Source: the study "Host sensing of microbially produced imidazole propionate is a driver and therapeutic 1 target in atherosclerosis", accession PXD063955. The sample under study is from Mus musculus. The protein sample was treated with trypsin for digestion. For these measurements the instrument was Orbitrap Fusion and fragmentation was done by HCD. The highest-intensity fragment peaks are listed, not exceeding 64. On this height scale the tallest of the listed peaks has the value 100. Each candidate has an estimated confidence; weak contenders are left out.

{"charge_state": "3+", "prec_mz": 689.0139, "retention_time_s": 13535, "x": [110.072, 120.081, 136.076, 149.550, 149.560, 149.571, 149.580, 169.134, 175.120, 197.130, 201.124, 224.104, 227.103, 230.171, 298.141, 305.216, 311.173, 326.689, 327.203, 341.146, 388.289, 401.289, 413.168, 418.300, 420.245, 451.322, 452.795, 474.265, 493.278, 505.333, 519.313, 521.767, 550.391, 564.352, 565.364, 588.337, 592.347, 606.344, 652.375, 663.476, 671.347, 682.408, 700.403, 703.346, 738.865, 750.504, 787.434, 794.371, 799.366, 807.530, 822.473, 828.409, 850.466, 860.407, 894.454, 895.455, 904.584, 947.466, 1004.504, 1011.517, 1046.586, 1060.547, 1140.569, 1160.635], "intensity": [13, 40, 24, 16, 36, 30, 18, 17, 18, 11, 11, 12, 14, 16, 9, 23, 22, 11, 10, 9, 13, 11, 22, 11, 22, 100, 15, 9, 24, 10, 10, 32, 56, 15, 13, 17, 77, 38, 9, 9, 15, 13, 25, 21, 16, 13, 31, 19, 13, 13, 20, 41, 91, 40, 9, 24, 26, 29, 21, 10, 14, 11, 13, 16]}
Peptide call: (tmtpro)-SMEM(ox)LVEHQAQDILT
Reliability: tentative, 45%
Close rivals: (tmtpro)-SM(ox)EMLVEHQAQDILT [doubtful, 30%]; (tmtpro)-MGVPEADLC(cam)SPSDLLR isolated at M+1 [doubtful, 10%]
Ions assigned, assuming the first:
110.072 → imm(H)
305.216 → intact tag
703.346 → b9++
738.865 → b10++
799.366 → b4+
860.407 → b12++
1011.517 → b6+
1140.569 → b7+